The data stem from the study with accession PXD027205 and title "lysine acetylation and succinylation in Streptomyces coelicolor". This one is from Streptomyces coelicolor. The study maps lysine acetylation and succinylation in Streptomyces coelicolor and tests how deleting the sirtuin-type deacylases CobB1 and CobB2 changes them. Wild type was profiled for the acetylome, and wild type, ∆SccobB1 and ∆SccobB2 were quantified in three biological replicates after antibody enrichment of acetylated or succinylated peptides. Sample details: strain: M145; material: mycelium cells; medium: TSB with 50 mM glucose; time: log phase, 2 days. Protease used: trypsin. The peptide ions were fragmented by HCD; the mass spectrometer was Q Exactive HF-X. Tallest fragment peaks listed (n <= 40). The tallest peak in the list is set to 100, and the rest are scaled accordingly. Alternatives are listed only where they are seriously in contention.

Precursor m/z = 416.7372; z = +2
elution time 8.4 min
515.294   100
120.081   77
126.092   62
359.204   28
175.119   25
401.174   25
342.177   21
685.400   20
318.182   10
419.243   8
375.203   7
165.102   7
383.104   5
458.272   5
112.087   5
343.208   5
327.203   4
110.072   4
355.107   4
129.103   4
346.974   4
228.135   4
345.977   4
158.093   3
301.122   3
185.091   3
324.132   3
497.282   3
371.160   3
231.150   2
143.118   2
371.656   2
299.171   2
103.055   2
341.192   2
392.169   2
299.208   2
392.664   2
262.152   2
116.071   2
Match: FK(+42.01)GVPSR
ID confidence: 99%
Close rivals: none found
Modifications: acetylation on K2; Error: -0.5 ppm; Share of listed intensity explained: 81%; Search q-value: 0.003; Source protein: DNA-directed RNA polymerase subunit beta' (rpoC, Q8CJT1); Protein positions: 107-113; Protein's organism: Streptomyces coelicolor; Precursor neutral mass: 831.460 Da; Residues the ladder does not order: none
Fragment matches:
515.294   100 y5
120.081   77 imm(F)
126.092   62 imm(K(ac)-NH3)
359.204   28 y3
175.119   25 y1
401.174   25 none
342.177   21 y3-NH3
685.400   20 y6
318.182   10 b2
419.243   8 none
375.203   7 b3
165.102   7 none
383.104   5 none
458.272   5 y4
112.087   5 imm(R-NH3)
343.208   5 y6++
327.203   4 int K(+42.01)GV
110.072   4 none
355.107   4 none
129.103   4 none
346.974   4 none
228.135   4 int K(+42.01)G
345.977   4 none
158.093   3 y1-NH3
301.122   3 none
185.091   3 int PS
324.132   3 none
497.282   3 y5-H2O
371.160   3 none
231.150   2 none
143.118   2 imm(K(ac))
371.656   2 none
299.171   2 none
103.055   2 none
341.192   2 y3-H2O
392.169   2 none
299.208   2 none
392.664   2 none
262.152   2 y2
116.071   2 none